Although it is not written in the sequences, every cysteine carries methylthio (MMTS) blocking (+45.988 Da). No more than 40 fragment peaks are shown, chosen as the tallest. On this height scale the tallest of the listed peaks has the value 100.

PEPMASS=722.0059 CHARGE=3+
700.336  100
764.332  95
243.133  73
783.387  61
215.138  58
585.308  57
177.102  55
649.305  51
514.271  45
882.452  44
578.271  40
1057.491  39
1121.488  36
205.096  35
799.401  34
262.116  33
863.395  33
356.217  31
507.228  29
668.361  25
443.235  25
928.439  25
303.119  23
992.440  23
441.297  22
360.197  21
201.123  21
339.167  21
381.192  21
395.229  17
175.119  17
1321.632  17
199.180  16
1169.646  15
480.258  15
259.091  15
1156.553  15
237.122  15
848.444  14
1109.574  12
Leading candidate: GFGFVTYATVEEVDAAM(+15.99)NAR
Confidence in the match: high, 99%
Bonds covered: 11 of 19
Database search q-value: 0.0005
Ion assignments: {"y1 +R": 175.119, "y3 +NA": 360.197, "y4 +M(+15.99)": 507.228, "y5 +A": 578.271, "y6 +A": 649.305, "y7 +D": 764.332, "y8 +V": 863.395, "y9 +E": 992.440, "y10 +E": 1121.488, "b2 +GF": 205.096, "b3 +G": 262.116, "y4-CH4SO": 443.235, "y5-CH4SO": 514.271, "y6-CH4SO": 585.308, "y7-CH4SO": 700.336, "y8-CH4SO": 799.401, "y9-CH4SO": 928.439, "y10-CH4SO": 1057.491, "y11-CH4SO": 1156.553, "a2": 177.102}

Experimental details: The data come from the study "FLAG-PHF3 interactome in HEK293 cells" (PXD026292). The sample comes from Homo sapiens. Sample conditions: strain: HEK293T; material: cells (anti-FLAG immunoprecipitate); treatment: empty vector control; time: 48 h after transfection; extract: glycine eluate, trypsin digest. The protease here was trypsin. Instrument: Q Exactive; fragmentation: HCD.